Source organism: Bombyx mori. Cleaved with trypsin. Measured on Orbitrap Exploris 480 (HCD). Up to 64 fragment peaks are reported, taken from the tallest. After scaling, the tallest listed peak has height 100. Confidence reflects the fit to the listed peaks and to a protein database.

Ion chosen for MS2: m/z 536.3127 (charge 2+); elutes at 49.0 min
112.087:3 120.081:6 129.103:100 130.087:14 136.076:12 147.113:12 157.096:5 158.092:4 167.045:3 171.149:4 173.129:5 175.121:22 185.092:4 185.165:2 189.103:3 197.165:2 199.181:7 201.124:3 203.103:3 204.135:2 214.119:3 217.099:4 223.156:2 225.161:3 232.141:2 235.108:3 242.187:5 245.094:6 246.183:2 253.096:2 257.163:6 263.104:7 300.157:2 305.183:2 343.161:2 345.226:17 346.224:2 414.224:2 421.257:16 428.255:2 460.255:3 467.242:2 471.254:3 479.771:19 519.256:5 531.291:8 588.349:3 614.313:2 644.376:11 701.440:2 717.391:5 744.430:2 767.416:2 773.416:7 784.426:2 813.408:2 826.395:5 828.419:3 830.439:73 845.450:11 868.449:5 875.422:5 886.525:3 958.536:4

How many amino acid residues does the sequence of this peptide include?
It has 10 residues.

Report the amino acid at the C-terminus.
Residue: arginine (R).

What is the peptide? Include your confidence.
LKGELADLGR [99%]

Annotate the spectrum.
  175.121 y1
  232.141 y2
  345.226 y3
  460.255 y4
  531.291 y5
  644.376 y6
  773.416 y7
  830.439 y8
  958.536 y9
  479.771 y9++
  242.187 b2
  428.255 b4
  158.092 y1-NH3
  813.408 y8-NH3
  471.254 y9-NH3++
  225.161 b2-NH3
  300.157 int. GEL
  112.087 R-NH3 immonium